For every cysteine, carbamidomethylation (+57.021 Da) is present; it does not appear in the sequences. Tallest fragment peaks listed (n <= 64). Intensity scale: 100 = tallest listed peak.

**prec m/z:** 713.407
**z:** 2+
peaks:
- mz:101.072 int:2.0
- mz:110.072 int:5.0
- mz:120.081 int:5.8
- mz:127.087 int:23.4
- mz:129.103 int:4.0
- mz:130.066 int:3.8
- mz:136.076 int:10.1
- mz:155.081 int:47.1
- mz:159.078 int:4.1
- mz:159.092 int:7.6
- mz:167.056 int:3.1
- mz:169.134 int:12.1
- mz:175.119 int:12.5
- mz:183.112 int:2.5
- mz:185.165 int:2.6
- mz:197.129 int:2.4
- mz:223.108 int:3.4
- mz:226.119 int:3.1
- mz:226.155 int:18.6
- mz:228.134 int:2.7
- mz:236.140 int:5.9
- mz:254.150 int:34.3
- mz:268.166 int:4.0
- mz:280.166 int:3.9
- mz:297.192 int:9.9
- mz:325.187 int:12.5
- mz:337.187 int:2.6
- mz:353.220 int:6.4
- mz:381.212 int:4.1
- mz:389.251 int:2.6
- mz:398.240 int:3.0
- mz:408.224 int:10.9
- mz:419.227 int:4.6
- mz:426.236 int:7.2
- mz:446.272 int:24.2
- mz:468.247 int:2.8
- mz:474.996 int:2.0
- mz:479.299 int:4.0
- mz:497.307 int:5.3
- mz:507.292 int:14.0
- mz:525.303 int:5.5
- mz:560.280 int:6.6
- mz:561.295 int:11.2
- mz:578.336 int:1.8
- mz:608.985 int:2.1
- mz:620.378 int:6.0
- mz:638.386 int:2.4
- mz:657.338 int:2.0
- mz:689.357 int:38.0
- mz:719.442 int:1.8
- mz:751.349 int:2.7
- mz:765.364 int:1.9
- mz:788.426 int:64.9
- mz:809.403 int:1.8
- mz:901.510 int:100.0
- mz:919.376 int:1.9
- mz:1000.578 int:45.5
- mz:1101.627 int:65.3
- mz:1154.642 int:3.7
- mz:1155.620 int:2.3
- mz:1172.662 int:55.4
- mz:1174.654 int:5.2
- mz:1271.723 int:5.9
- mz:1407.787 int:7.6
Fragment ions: y1+ 175.119, y3+ 389.251, y4+ 446.272, y5+ 561.295, y6+ 689.357, y7+ 788.426, y8+ 901.510, y9+ 1000.578, y10+ 1101.627, y11+ 1172.662, y12+ 1271.723, b2+ 155.081, b3+ 254.150, b4+ 325.187, b5+ 426.236, b6+ 525.303, b7+ 638.386, y11-H2O+ 1154.642, b3-H2O+ 236.140, b5-H2O+ 408.224, b6-H2O+ 507.292, b7-H2O+ 620.378, b8-H2O+ 719.442, a2+ 127.087, a3+ 226.155, a4+ 297.192, a5+ 398.240, a6+ 497.307, GT internal 159.078, PV-CO internal 169.134, PV internal 197.129, VQ internal 228.134, PVA internal 268.166, Q immonium 101.072
Peptide: GPVATVLVQDGTLR - 0.99
Calculated mass: 1424.7987 Da | Matched intensity: 85% | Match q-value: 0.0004 | Species: Pseudomonas aeruginosa | Order not fixed by the main ion series: G1-P2, T12-L13

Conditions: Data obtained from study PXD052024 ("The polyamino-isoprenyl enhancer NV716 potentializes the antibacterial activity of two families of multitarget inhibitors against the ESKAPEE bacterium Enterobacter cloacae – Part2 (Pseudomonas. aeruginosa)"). The sample comes from Pseudomonas aeruginosa BWHPSA046. The protease used was trypsin. The instrument was Q Exactive Plus. Fragment m/z values are singly charged equivalents where a charge could be assigned, and as recorded otherwise.